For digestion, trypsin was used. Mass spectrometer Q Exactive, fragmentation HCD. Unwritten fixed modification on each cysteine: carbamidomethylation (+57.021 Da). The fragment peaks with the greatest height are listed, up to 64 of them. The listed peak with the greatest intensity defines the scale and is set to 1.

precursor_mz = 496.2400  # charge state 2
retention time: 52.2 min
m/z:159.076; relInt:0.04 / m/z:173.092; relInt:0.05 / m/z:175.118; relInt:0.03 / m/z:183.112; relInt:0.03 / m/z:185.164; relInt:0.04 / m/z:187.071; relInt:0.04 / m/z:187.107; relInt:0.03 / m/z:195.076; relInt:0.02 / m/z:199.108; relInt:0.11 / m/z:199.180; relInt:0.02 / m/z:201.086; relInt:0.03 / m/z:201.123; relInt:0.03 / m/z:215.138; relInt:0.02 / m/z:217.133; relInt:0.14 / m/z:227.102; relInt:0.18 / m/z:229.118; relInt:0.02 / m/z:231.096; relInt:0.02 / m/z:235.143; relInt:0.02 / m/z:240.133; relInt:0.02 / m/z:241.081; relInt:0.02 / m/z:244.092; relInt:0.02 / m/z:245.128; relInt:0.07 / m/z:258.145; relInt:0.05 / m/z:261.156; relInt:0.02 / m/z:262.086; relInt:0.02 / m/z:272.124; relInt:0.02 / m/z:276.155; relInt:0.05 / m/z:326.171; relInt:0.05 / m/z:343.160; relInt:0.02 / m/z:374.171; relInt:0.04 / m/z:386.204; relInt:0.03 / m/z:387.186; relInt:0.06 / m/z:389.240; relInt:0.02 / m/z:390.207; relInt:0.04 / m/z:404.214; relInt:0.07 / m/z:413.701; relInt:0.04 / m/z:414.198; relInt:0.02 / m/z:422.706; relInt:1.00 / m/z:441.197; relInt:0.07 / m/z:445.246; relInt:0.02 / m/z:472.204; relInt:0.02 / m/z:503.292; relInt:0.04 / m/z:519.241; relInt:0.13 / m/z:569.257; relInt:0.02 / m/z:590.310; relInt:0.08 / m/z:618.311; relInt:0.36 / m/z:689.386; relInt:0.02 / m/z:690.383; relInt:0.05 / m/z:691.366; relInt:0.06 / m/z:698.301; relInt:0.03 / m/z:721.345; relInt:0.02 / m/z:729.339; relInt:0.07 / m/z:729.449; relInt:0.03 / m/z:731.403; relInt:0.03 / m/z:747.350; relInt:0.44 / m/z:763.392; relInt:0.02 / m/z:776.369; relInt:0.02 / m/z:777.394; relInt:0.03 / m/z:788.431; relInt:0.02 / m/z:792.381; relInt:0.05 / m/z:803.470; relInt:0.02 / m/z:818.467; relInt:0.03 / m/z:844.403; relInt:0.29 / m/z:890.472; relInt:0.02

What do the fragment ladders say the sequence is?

For precursor m/z 496.2400 and charge 2+: neutral mass 990.465 Da.

y ladder, read from the C-terminal end, beginning with water plus a proton (19.018):
y2 276.155: +257.137 = a gap that could be E + K, or R + T
y3 404.214: +128.059 = Q
y4 519.241: +115.027 = D
y5 618.311: +99.070 = V
y6 747.350: +129.039 = E
y7 844.403: +97.053 = P
The last y ion falls 147.07 short of MH+, which corresponds to F

b ladder, starting at 1.007 for a proton, read from the N-terminus:
b2 245.128: +244.121 = a gap that could be F + P, or L/I + M
b3 374.171: +129.043 = E

These steps get as far as FPEVDQ<257.137>, leaving the gaps open.

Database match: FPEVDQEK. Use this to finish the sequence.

EK accounts for the 257.137 gap (calc. 257.138).
Its calculated mass is 990.466 Da, and the precursor gives 990.465.

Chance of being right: 99%
Marked peaks:
276.16 y2
404.21 y3
519.24 y4
618.31 y5
747.35 y6
844.40 y7
422.71 y7^2
245.13 b2
374.17 b3
258.15 y2-H2O
386.20 y3-H2O
387.19 y3-NH3
729.34 y6-H2O
413.70 y7-H2O^2
217.13 a2
199.11 internal-PE-CO
201.12 internal-EV-CO
227.10 internal-PE
229.12 internal-EV
244.09 internal-DQ
326.17 internal-PEV
343.16 internal-VDQ
441.20 internal-PEVD
472.20 internal-EVDQ
569.26 internal-PEVDQ
698.30 internal-PEVDQE